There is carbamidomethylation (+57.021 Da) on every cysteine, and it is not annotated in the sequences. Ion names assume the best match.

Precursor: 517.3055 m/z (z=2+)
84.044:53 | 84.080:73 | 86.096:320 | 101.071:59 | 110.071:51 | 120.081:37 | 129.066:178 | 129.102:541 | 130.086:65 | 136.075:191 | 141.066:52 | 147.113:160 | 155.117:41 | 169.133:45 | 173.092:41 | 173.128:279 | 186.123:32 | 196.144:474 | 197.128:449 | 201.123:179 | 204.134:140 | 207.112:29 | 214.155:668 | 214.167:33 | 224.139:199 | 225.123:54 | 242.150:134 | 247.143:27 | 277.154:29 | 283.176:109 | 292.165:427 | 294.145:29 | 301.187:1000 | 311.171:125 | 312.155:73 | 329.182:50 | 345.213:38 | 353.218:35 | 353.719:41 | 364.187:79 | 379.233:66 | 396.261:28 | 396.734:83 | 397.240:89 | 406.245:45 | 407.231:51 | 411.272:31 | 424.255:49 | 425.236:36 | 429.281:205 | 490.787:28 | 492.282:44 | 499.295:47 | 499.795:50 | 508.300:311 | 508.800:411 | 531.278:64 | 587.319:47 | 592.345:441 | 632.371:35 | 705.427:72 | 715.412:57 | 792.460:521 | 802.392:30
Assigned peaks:
| m/z | ion |
|---|---|
| 84.044 | imm(Q-NH3) |
| 84.080 | imm(K-NH3) |
| 86.096 | imm(L/I) |
| 101.071 | a1 |
| 129.102 | y1-H2O |
| 130.086 | y1-NH3 |
| 136.075 | imm(Y) |
| 147.113 | y1 |
| 173.128 | internal IS-CO |
| 186.123 | y2-H2O |
| 201.123 | internal IS |
| 204.134 | y2 |
| 214.155 | a2 |
| 224.139 | b2-H2O |
| 225.123 | b2-NH3 |
| 242.150 | b2 |
| 277.154 | internal IY |
| 283.176 | y3-H2O |
| 292.165 | internal YK |
| 301.187 | y3 |
| 311.171 | b3-H2O |
| 312.155 | b3-NH3 |
| 329.182 | b3 |
| 353.218 | y6++ |
| 364.187 | internal SIY |
| 396.734 | y7++ |
| 407.231 | b7-NH3++ |
| 411.272 | y4-H2O |
| 424.255 | b4-H2O |
| 425.236 | b4-NH3 |
| 429.281 | y4 |
| 492.282 | internal SIYK |
| 508.300 | prec-H2O++ |
| 587.319 | b5-H2O |
| 592.345 | y5 |
| 705.427 | y6 |
| 715.412 | b6-H2O |
| 792.460 | y7 |
Rank 1: QISIYKPGK
Probability: 99%
Lower-ranked matches: -
Modifications: none | Calculated monoisotopic mass: 1032.5968 Da | Mass error: -0.3 ppm | Matched intensity: 74% | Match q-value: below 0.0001 | Neutral mass: 1032.596 Da

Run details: Organism(s): Prevotella intermedia ATCC 25611 = DSM 20706. Experimental condition: strain: ATCC 25611; medium: brain-heart infusion and tryptic soy broth with hemin, vitamin K and cysteine; time: 24 h growth. Proteins were cut into peptides with trypsin. Instrument for these spectra: Orbitrap Fusion Lumos.